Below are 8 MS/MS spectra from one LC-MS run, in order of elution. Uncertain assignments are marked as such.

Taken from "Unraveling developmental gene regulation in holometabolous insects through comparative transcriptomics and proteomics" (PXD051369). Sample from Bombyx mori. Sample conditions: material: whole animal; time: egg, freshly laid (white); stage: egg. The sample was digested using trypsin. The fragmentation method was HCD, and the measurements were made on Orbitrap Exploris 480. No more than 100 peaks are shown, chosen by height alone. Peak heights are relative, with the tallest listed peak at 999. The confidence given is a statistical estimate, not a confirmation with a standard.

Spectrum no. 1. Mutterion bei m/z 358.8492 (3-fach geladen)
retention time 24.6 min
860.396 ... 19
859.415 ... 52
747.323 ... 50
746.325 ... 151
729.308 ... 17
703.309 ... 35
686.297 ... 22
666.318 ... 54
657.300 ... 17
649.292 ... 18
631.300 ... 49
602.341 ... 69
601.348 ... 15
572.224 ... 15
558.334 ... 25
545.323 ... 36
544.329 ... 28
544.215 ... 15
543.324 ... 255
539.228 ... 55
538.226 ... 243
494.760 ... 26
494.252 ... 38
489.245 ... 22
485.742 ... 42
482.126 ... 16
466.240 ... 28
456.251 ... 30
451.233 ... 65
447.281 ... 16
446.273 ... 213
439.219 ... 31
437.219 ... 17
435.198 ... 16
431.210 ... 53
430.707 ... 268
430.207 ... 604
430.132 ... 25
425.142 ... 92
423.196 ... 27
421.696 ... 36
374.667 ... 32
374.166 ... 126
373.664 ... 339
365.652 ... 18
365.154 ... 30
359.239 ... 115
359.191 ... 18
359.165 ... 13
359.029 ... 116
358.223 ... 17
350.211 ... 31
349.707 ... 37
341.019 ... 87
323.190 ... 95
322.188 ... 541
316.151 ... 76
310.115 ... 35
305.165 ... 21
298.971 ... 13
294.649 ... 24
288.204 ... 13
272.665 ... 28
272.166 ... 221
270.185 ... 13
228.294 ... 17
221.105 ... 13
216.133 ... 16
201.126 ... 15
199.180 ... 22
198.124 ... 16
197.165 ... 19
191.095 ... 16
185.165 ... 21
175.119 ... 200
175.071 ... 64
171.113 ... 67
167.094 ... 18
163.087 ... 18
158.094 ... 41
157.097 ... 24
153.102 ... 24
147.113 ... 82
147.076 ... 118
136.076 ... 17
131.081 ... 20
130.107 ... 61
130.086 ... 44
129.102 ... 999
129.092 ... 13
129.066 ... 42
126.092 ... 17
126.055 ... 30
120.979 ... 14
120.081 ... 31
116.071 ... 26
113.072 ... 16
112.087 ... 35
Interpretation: SKLDH(cam)DFR, probability 75%
Ion assignments: 175.119 is y1, 322.188 is y2, 437.219 is y3, 631.300 is y4, 316.151 is y4^2+, 746.325 is y5, 373.664 is y5^2+, 859.415 is y6, 430.207 is y6^2+, 494.252 is y7^2+, 216.133 is b2, 158.094 is y1-17, 305.165 is y2-17, 729.308 is y5-17, 365.154 is y5-17^2+, 421.696 is y6-17^2+, 485.742 is y7-17^2+, 198.124 is b2-18, 423.196 is internal LDH(cam), 425.142 is internal DH(cam)D, 538.226 is internal LDH(cam)D, 112.087 is immonium R-17, 120.081 is immonium F, 323.190 is y2 isotope, 374.166 is y5^2+ isotope, 374.667 is y5^2+ 2nd isotope, 430.707 is y6^2+ isotope, 431.210 is y6^2+ 2nd isotope, 539.228 is internal LDH(cam)D isotope, 747.323 is y5 isotope

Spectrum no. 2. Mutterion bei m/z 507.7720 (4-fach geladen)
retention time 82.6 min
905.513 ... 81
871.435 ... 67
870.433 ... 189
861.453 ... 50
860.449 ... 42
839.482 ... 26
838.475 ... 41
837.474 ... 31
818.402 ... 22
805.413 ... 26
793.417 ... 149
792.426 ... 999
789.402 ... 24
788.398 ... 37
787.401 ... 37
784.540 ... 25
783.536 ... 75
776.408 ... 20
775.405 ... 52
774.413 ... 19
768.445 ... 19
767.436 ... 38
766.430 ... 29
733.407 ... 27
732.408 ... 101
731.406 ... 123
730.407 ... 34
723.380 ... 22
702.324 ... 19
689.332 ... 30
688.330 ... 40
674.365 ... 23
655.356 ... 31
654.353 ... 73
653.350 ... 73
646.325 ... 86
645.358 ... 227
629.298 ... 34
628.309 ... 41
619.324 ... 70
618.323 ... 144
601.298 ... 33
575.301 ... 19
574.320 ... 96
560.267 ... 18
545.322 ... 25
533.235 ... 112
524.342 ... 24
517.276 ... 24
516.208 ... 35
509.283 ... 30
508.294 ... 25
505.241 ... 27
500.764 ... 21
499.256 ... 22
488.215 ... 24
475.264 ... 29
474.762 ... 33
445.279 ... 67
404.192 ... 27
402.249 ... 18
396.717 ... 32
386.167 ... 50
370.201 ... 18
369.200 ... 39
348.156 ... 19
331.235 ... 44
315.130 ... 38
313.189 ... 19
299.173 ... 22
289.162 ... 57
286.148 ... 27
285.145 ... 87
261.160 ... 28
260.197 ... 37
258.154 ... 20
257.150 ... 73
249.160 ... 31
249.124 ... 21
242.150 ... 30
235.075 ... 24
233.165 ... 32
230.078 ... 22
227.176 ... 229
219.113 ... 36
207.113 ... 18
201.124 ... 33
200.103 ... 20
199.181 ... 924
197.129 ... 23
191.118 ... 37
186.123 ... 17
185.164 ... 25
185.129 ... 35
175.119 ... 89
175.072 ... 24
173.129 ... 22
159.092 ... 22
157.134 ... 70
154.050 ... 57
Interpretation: (cam)-DSTKAQVYIQAIGNLGHR, probability 20%; else DSTK(cam)AQVYIQAIGNLGHR, probability 15%
Ion assignments under the best match: 175.119 is y1, 369.200 is y3, 653.350 is y6, 766.430 is y7, 837.474 is y8, 560.267 is b5, 688.330 is b6, 787.401 is b7, 474.762 is y9-17^2+, 370.201 is y3 isotope, 475.264 is y9-17^2+ isotope, 689.332 is b6 isotope, 788.398 is b7 isotope, 789.402 is b7 2nd isotope

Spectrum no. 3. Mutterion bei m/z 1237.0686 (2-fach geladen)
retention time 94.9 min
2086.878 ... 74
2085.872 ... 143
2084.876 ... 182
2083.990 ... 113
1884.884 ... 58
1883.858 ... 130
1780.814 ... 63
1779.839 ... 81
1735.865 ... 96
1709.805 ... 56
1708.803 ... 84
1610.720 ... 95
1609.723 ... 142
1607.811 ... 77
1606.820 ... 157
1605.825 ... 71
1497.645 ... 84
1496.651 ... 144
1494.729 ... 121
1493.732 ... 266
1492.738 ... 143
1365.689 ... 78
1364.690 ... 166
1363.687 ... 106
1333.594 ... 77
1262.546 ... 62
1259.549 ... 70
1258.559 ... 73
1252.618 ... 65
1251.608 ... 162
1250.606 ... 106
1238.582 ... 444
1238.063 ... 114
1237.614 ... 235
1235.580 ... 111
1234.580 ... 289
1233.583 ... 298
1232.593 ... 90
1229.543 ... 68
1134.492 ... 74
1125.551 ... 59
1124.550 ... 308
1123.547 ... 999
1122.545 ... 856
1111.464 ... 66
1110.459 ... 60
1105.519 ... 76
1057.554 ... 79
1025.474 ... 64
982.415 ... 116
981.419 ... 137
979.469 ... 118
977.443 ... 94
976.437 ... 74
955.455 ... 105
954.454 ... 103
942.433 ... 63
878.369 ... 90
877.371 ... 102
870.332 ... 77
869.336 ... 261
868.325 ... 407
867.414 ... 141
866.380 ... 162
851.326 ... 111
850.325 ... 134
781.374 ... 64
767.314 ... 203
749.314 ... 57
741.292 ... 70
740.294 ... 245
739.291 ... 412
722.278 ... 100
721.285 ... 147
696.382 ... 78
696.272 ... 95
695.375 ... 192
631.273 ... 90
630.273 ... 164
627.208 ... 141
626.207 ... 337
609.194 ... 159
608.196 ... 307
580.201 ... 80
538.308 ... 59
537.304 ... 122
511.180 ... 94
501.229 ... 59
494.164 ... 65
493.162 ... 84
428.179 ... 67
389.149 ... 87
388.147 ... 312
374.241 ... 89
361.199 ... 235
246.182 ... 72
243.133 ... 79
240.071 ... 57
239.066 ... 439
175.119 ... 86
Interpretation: SESGQDLEIEIQPASGDSAYQVK with a sodium ion in place of a proton (+21.982 Da) (unlocalised), probability 90%
Ion assignments: 246.182 is y2, 374.241 is y3, 537.304 is y4, 695.375 is y6, 867.414 is y8, 954.454 is y9, 1122.545 is y11, 1250.606 is y12, 1363.687 is y13, 1492.738 is y14, 1605.825 is y15, 239.066 is b2, 511.180 is b5, 626.207 is b6, 739.291 is b7, 868.325 is b8, 981.419 is b9, 1110.459 is b10, 1105.519 is y11-17, 1232.593 is y12-18, 1233.583 is y12-17, 493.162 is b5-18, 608.196 is b6-18, 721.285 is b7-18, 850.325 is b8-18, 1333.594 is b12-18, 243.133 is internal LE, 388.147 is internal SGQD, 428.179 is internal PASGD, 240.071 is b2 isotope, 389.149 is internal SGQD isotope, 538.308 is y4 isotope, 609.194 is b6-18 isotope, 627.208 is b6 isotope, 696.382 is y6 isotope, 740.294 is b7 isotope, 741.292 is b7 2nd isotope, 851.326 is b8-18 isotope, 869.336 is b8 isotope, 870.332 is b8 2nd isotope, 955.455 is y9 isotope, 982.415 is b9 isotope, 1111.464 is b10 isotope, 1123.547 is y11 isotope, 1124.550 is y11 2nd isotope, 1125.551 is y11 3rd isotope, 1234.580 is y12-17 isotope, 1235.580 is y12-17 2nd isotope, 1251.608 is y12 isotope, 1252.618 is y12 2nd isotope, 1364.690 is y13 isotope, 1365.689 is y13 2nd isotope

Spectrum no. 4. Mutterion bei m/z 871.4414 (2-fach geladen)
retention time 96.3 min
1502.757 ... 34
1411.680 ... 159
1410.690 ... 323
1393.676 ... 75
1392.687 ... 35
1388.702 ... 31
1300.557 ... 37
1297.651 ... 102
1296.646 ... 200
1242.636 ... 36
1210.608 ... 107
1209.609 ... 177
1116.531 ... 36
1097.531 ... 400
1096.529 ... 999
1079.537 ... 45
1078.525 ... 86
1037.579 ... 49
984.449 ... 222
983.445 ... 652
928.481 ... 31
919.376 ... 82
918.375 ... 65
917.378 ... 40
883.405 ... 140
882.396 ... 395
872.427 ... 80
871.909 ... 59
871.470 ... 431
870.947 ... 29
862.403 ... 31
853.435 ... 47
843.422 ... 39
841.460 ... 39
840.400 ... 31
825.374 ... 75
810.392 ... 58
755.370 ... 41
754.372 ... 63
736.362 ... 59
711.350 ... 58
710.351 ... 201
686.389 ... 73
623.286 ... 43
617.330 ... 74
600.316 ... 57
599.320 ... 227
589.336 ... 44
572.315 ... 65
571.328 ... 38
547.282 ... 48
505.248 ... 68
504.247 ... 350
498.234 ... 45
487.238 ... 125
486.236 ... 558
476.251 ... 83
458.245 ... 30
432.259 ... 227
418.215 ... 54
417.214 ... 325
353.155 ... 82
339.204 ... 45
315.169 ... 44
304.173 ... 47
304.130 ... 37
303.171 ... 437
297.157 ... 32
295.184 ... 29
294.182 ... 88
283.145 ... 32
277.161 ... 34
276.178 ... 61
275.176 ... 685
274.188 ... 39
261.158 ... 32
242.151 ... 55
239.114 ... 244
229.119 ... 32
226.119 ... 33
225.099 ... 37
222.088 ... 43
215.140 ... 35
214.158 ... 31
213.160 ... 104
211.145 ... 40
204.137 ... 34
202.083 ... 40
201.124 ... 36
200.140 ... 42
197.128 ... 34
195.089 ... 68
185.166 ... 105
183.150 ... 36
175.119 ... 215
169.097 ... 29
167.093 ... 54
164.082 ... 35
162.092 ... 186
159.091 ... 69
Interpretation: unidentified

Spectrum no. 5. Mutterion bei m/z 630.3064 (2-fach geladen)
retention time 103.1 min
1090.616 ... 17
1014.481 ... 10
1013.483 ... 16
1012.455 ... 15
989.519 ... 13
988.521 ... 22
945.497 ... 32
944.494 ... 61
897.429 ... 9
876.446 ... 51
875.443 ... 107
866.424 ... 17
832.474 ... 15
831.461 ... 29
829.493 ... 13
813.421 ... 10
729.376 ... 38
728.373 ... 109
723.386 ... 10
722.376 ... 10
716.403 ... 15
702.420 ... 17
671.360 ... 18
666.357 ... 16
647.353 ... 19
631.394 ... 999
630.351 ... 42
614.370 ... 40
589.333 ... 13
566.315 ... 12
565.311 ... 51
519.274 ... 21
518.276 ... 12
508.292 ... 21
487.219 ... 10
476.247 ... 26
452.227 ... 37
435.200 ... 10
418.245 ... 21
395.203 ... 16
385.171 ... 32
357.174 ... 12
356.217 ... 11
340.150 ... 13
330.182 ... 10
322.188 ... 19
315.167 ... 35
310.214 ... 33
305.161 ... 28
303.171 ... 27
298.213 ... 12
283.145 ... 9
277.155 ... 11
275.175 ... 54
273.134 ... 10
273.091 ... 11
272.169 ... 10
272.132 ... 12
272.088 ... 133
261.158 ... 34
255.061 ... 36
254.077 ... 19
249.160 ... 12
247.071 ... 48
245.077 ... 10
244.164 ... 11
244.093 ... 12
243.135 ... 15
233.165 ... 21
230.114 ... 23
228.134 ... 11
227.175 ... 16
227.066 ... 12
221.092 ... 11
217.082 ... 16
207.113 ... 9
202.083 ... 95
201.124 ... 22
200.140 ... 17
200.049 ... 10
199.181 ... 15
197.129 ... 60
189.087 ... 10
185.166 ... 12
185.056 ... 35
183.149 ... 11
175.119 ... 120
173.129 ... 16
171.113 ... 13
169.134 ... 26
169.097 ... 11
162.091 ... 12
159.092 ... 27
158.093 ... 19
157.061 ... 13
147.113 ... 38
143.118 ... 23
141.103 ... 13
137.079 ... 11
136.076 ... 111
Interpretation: (ac)-DNLFYIYNR, probability 75%
Ion assignments: 175.119 is y1, 452.227 is y3, 565.311 is y4, 728.373 is y5, 875.443 is y6, 988.521 is y7, 272.088 is b2, 385.171 is b3, 158.093 is y1-17, 435.200 is y3-17, 254.077 is b2-18, 255.061 is b2-17, 244.093 is a2, 357.174 is a3, 136.076 is immonium Y, 137.079 is immonium Y isotope, 273.091 is b2 isotope, 566.315 is y4 isotope, 729.376 is y5 isotope, 876.446 is y6 isotope, 989.519 is y7 isotope

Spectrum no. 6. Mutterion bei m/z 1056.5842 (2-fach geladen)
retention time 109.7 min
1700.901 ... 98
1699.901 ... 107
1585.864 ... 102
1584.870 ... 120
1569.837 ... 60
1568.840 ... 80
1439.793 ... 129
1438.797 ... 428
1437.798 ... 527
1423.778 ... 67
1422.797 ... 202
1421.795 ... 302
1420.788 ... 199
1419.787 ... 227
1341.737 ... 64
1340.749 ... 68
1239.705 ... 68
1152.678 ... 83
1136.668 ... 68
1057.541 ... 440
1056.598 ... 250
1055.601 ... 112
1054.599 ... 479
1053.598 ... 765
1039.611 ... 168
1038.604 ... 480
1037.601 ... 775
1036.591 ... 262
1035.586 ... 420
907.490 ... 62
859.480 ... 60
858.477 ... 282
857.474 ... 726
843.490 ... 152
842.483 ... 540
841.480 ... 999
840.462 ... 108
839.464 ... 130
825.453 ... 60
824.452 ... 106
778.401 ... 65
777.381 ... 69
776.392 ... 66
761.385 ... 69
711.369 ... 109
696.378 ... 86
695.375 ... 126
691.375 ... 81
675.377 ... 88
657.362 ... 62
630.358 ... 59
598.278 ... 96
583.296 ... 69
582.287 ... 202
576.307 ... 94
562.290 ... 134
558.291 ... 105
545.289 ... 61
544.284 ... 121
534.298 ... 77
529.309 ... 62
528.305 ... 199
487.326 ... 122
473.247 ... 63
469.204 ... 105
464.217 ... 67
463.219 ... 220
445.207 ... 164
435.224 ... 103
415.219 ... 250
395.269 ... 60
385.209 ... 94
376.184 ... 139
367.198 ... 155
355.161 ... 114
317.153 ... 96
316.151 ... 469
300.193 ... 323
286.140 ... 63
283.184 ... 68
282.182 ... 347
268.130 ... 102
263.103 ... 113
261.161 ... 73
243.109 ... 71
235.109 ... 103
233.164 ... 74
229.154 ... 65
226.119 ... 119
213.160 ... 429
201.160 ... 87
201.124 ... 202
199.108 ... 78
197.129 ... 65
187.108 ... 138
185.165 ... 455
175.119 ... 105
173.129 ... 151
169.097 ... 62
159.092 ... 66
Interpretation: IVSLDFPTSVP(ox)VPQENLIK, probability 60%; else IVSLDFPTSVPVP(ox)QENLIK, probability 10%
Ion assignments under the best match: 487.326 is y4, 841.480 is y7, 1053.598 is y9, 1152.678 is y10, 1239.705 is y11, 1340.749 is y12, 1437.798 is y13, 1584.870 is y14, 1699.901 is y15, 213.160 is b2, 300.193 is b3, 528.305 is b5, 675.377 is b6, 824.452 is y7-17, 1035.586 is y9-18, 1419.787 is y13-18, 282.182 is b3-18, 395.269 is b4-18, 657.362 is b6-18, 185.165 is a2, 169.097 is internal VS-18, 173.129 is internal SL-28, 187.108 is internal VS, 197.129 is internal VP, 199.108 is internal PT, 201.124 is internal SL, 226.119 is internal PQ, 235.109 is internal DF-28, 263.103 is internal DF, 268.130 is internal PTS-18, 286.140 is internal PTS, 316.151 is internal SLD, 355.161 is internal PQE, 385.209 is internal PTSV, 415.219 is internal VSLD, 463.219 is internal SLDF, 469.204 is internal PQEN, 582.287 is internal PQENL, 695.375 is internal PQENLI, 283.184 is b3-18 isotope, 317.153 is internal SLD isotope, 529.309 is b5 isotope, 583.296 is internal PQENL isotope, 696.378 is internal PQENLI isotope, 825.453 is y7-17 isotope, 842.483 is y7 isotope, 843.490 is y7 2nd isotope, 1036.591 is y9-18 isotope, 1054.599 is y9 isotope, 1055.601 is y9 2nd isotope, 1420.788 is y13-18 isotope, 1421.795 is y13-18 2nd isotope, 1422.797 is y13-18 3rd isotope, 1438.797 is y13 isotope, 1439.793 is y13 2nd isotope, 1585.864 is y14 isotope, 1700.901 is y15 isotope

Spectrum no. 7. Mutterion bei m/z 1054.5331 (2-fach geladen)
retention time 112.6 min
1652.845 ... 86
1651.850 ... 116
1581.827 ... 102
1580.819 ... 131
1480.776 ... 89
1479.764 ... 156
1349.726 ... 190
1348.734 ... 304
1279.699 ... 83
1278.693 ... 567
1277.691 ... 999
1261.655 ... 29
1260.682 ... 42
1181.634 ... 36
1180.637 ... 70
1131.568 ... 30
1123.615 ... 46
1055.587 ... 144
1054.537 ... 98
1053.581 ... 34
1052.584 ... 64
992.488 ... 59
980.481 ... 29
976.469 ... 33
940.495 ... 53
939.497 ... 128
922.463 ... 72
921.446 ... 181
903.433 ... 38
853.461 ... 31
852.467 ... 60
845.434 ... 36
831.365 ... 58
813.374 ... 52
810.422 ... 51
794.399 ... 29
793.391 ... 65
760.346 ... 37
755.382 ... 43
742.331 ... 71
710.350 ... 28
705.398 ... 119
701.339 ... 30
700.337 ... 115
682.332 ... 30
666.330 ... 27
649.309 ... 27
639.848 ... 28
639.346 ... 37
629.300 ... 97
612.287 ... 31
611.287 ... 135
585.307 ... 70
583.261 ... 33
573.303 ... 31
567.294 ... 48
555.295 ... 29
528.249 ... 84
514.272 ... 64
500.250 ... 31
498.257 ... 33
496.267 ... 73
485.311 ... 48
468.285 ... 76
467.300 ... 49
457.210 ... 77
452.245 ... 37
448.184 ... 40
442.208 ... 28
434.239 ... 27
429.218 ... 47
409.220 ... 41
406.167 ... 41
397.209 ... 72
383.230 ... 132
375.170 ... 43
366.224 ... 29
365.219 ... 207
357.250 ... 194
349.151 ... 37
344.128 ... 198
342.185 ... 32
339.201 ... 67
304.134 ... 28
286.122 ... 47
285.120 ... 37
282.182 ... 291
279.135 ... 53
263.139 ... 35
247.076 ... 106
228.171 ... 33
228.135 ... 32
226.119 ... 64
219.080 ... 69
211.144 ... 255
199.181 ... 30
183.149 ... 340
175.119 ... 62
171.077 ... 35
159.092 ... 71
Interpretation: unassigned

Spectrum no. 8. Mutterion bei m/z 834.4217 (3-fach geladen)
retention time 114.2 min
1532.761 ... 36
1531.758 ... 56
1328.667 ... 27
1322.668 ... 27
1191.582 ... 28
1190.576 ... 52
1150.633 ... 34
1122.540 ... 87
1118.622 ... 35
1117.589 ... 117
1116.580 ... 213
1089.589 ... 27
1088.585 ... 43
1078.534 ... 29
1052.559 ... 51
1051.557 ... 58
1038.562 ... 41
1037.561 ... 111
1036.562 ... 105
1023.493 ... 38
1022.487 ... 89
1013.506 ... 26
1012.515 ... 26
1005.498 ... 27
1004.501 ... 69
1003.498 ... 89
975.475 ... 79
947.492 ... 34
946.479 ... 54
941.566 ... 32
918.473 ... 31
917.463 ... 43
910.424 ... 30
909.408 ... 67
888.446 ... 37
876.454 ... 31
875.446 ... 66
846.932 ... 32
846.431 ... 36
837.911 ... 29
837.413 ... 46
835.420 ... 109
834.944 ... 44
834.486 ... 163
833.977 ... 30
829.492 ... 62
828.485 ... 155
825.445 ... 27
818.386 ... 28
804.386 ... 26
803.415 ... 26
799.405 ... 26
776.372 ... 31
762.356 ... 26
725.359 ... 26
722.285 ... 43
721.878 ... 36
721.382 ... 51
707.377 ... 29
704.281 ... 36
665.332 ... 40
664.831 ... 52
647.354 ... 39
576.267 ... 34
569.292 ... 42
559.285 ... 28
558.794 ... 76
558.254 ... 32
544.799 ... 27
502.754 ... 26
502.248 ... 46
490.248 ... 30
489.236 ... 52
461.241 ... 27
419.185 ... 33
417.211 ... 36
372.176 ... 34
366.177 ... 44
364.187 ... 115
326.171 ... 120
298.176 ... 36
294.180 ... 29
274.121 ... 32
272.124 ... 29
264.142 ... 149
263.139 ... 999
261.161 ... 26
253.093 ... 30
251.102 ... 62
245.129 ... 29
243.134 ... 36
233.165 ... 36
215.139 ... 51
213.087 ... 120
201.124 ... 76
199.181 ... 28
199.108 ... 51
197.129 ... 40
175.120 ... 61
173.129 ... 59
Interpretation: KAVGHD(-h2o)GEVAGLPDIYSWFITPF, probability 55%; else KAVGHDGE(-h2o)VAGLPDIYSWFITPF, probability 25%
Ion assignments under the best match: 263.139 is y2, 364.187 is y3, 776.372 is b8, 875.446 is b9, 946.479 is b10, 1003.498 is b11, 502.248 is b11^2+, 1116.580 is b12, 558.794 is b12^2+, 1328.667 is b14, 664.831 is b14^2+, 721.382 is b15^2+, 846.431 is b17^2+, 245.129 is y2-18, 837.413 is b17-18^2+, 1088.585 is a12, 326.171 is internal LPD, 489.236 is internal PDIY, 576.267 is internal PDIYS, 264.142 is y2 isotope, 502.754 is b11^2+ isotope, 665.332 is b14^2+ isotope, 721.878 is b15^2+ isotope, 837.911 is b17-18^2+ isotope, 846.932 is b17^2+ isotope, 876.454 is b9 isotope, 1004.501 is b11 isotope, 1005.498 is b11 2nd isotope, 1089.589 is a12 isotope, 1117.589 is b12 isotope